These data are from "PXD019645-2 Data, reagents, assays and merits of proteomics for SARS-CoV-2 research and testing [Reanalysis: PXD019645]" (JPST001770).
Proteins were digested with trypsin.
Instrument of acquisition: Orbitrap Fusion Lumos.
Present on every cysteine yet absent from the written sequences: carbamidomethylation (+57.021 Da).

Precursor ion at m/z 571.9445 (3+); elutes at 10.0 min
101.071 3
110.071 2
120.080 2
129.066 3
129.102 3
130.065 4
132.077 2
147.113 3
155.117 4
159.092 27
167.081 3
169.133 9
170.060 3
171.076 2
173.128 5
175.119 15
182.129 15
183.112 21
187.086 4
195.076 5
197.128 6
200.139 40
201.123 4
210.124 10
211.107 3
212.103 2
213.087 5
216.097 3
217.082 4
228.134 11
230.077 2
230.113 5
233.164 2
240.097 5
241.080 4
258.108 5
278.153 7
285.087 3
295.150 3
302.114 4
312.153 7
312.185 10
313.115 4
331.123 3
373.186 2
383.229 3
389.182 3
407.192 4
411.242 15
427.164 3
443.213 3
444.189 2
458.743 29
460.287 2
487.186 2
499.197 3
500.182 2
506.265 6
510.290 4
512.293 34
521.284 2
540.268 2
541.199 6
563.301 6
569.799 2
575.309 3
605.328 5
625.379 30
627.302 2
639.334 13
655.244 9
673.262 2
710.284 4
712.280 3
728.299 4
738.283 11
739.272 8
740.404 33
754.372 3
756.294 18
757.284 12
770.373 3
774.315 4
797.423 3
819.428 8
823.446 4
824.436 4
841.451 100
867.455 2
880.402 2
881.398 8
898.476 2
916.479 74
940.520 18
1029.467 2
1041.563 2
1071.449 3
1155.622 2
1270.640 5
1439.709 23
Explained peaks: y7 at 841.451; y4 at 512.293; y6 at 740.404; y5 at 625.379; imm. W at 159.092; y12-17 at 1439.709; internal-TV-18 at 183.112; b6-18 at 756.294; y8 at 940.520; y1 at 175.119; y3 at 411.242; b6-17 at 757.284; b5-18 at 655.244; b4-18 at 541.199; internal-TV-28 at 173.128; a2 at 230.113; b2-18 at 240.097; b2 at 258.108; y11 at 1270.640; b2-17 at 241.080; internal-TV at 201.123; b6 at 774.315; internal-TD at 217.082; internal-DNT-18 at 313.115; y7-17 at 824.436; y7-18 at 823.446; internal-WD at 302.114; internal-DNT at 331.123; b9-18 at 1071.449; internal-NT at 216.097; a1 at 101.071; y2-17 at 295.150; b3-17 at 427.164; internal-DN at 230.077; y9 at 1041.563; imm. H at 110.071; b5 at 673.262; y11-17^2+ at 627.302; y9^2+ at 521.284; y10 at 1155.622; y10-17^2+ at 569.799; b3 at 444.189
Proposed peptides:
#1 QEWDNTVTDLTVHR	99%
Calculated mass: 1712.8118 Da
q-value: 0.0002
Observed mass: 1712.812 Da
Residues the ladder does not order: Q1-E2, V12-H13